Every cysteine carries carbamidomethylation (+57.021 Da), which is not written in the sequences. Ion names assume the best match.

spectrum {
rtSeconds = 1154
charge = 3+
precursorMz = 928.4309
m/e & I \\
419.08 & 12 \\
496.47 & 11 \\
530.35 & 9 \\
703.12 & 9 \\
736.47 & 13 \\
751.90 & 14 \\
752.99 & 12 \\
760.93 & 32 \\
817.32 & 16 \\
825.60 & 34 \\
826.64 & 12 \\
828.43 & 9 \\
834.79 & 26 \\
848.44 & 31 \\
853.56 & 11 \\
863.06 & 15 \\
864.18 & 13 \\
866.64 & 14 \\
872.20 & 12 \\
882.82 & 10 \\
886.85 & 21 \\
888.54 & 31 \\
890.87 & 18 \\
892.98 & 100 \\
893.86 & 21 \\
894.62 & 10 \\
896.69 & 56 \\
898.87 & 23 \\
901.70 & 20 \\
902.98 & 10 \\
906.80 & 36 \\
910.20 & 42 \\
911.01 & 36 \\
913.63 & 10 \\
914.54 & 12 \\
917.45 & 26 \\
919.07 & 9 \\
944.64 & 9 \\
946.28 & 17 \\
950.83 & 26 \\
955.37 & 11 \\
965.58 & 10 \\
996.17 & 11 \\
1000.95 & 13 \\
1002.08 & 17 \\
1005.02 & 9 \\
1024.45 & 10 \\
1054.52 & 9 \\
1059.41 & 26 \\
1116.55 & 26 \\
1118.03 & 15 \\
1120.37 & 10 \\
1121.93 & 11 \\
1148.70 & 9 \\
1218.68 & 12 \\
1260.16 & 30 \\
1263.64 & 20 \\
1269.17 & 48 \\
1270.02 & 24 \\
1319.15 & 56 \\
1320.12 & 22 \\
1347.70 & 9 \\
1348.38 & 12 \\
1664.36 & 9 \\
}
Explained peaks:
y8++ 530.35
y6 736.47
b13-H2O++ 751.90
b13++ 760.93
b14-H2O++ 825.60
b14++ 834.79
b15++ 863.06
y7 896.69
y15++ 910.20
b16++ 944.64
b8 965.58
b17++ 1024.45
y8 1059.41
y9 1116.55
y10 1263.64
y21++ 1269.17
Rank 1: FVDDSNMRPEDITFGYCTEFIVK
Confidence in the match: 0.90
Modifications: only the fixed ones | Theoretical neutral mass: 2782.2619 Da | Precursor error: +3.2 ppm | Matched intensity: 31% | Precursor neutral mass: 2782.271 Da

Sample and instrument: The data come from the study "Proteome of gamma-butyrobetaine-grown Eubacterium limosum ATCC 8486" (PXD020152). The sample is from Eubacterium limosum. Sample details: strain: ATCC 8486; genome: CP019962.1; material: cells; treatment: gamma-butyrobetaine as growth substrate; dose: 50 mM; medium: defined anaerobic low salt medium. Digestion of the proteins employed trypsin. The peptides were measured on Orbitrap Fusion. Expect fragment mass errors of up to 0.5 m/z.